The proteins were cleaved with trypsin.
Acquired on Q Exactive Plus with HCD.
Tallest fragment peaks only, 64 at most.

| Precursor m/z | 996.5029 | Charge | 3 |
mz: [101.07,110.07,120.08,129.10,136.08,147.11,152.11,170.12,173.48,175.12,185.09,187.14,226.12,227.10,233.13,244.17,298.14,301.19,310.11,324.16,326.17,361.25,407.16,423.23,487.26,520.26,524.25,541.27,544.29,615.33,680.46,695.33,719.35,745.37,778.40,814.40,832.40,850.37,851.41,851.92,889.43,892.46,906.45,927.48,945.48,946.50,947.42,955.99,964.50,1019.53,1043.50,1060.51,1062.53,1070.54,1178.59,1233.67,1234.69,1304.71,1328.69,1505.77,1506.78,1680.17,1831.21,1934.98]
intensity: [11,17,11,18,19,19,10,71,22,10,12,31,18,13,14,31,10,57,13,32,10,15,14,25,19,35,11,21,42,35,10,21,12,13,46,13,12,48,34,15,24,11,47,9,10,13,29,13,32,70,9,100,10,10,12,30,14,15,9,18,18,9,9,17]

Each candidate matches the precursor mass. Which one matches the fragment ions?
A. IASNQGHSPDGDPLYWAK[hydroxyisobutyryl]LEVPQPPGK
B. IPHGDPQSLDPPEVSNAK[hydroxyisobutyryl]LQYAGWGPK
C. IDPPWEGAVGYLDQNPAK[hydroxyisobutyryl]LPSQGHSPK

Option B, IPHGDPQSLDPPEVSNAK[hydroxyisobutyryl]LQYAGWGPK. Series b and y, matched ions: 3 for A, 18 for B and 4 for C.

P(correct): 0.90
Fragment assignments:
b10 1060.51
y9 1019.53
y3 301.19
y8 906.45
y7 778.40
y5 544.29
b5 520.26
y6 615.33
y17^2+ 964.50
internal-PPE 324.16
y2 244.17
y10 1233.67
internal-LDPP 423.23
y8-NH3 889.43
internal-PQSLD 541.27
Y immonium 136.08
y1 147.11
y4 487.26
y13 M+1 1506.78
y1-H2O 129.10
internal-PQ 226.12
y13 1505.77
H immonium 110.07
y11 1304.71
y17-NH3^2+ 955.99
b7 745.37
internal-HGD 310.11
internal-PE 227.10
b8 832.40
b21-NH3^2+ 1178.59
Q immonium 101.07
b9 945.48
internal-LDP 326.17
b9-H2O 927.48
b10-NH3 1043.50